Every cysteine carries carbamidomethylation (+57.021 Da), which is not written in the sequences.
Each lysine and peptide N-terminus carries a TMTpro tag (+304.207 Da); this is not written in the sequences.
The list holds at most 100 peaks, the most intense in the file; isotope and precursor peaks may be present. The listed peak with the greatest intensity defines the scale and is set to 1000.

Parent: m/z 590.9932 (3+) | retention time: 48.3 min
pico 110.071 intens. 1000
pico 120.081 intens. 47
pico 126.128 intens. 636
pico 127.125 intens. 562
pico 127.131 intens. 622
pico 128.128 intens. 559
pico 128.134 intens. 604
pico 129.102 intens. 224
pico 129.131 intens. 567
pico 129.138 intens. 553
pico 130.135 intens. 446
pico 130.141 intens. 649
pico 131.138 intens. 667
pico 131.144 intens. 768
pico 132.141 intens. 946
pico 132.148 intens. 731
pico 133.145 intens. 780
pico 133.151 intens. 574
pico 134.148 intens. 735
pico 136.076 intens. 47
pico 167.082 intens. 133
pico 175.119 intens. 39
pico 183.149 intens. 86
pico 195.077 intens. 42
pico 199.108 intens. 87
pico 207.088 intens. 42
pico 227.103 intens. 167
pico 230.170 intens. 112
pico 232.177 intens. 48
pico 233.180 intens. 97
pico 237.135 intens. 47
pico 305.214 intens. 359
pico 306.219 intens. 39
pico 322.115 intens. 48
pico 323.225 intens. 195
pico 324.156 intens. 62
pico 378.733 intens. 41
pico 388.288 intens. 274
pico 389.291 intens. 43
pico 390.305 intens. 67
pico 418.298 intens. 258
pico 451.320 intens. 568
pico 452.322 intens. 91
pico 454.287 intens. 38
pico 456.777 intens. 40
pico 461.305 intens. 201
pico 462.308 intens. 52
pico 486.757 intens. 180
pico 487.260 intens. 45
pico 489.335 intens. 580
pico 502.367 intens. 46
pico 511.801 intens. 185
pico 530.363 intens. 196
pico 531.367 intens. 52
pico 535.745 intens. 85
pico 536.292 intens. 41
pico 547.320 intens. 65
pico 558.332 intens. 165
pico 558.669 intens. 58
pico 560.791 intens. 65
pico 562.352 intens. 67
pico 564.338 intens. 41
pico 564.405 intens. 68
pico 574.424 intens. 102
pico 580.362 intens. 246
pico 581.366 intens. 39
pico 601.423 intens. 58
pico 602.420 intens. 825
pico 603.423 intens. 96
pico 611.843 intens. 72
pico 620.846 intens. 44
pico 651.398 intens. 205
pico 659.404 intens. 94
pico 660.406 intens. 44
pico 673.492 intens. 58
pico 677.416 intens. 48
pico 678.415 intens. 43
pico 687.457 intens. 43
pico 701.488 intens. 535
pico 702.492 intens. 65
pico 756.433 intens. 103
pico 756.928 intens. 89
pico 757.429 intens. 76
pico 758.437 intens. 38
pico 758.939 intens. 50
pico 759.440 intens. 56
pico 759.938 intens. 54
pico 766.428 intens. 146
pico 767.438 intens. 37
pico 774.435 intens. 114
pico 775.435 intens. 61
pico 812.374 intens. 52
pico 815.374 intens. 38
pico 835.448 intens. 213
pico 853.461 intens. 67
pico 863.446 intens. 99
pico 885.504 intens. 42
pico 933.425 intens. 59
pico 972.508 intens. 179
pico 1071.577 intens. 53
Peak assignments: {"451.320": "y1 +K", "580.362": "y2 +E", "651.398": "y3 +A", "766.428": "y4 +D", "933.425": "y5 +S(+79.97)", "535.745": "y6^2 +H", "418.298": "b1 +I", "489.335": "b2 +A", "602.420": "b3 +I", "701.488": "b4 +V", "560.791": "b7^2 +HS(+79.97)D", "562.352": "y2-H2O", "835.448": "y5-H3PO4", "972.508": "y6-H3PO4", "486.757": "y6-H3PO4^2", "1071.577": "y7-H3PO4", "536.292": "y7-H3PO4^2", "454.287": "b6-H3PO4^2", "511.801": "b7-H3PO4^2", "547.320": "b8-H3PO4^2", "611.843": "b9-H3PO4^2", "390.305": "a1", "574.424": "a3", "673.492": "a4", "558.332": "precursor-H3PO4^3", "237.135": "int VH", "110.071": "immonium H", "305.214": "tag ion", "126.128": "tag reporter", "127.125": "tag reporter", "127.131": "tag reporter", "128.128": "tag reporter", "128.134": "tag reporter", "129.131": "tag reporter", "129.138": "tag reporter", "130.135": "tag reporter", "130.141": "tag reporter", "131.138": "tag reporter", "131.144": "tag reporter", "132.141": "tag reporter", "132.148": "tag reporter", "133.145": "tag reporter", "133.151": "tag reporter", "134.148": "tag reporter", "306.219": "tag ion M+1", "452.322": "y1 M+1", "487.260": "y6-H3PO4^2 M+1", "558.669": "precursor-H3PO4^3 M+1", "581.366": "y2 M+1", "603.423": "b3 M+1", "702.492": "b4 M+1", "767.438": "y4 M+1"}
Suggested sequence: IAIVHS(+79.97)DAEK
Chance of being right: 0.99
Modifications: phosphorylation on S6
Formula: C63[13C]14H130N15[15N]4O25P
Theoretical neutral mass: 1769.9574 Da
Mass error: +0.2 ppm
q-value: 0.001
Source protein: Pinin (PNN, Q9H307)
Position in protein: 342-351
Termini: one end was not made by the enzyme
Order taken from the database: none

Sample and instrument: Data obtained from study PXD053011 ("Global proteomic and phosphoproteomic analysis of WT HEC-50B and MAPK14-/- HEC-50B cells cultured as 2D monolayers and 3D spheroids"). The sample analysed here came from Homo sapiens. Sample conditions: strain: HEC-50B; material: cells; time: 12 days culture; extract: phosphopeptides (Fe-NTA enrichment); mixed conditions: wild type and MAPK14 knockout, 2D monolayer and 3D spheroid; fraction: 1. Protein cleavage by trypsin. MS2 spectra: HCD, acquired on Orbitrap Exploris 480.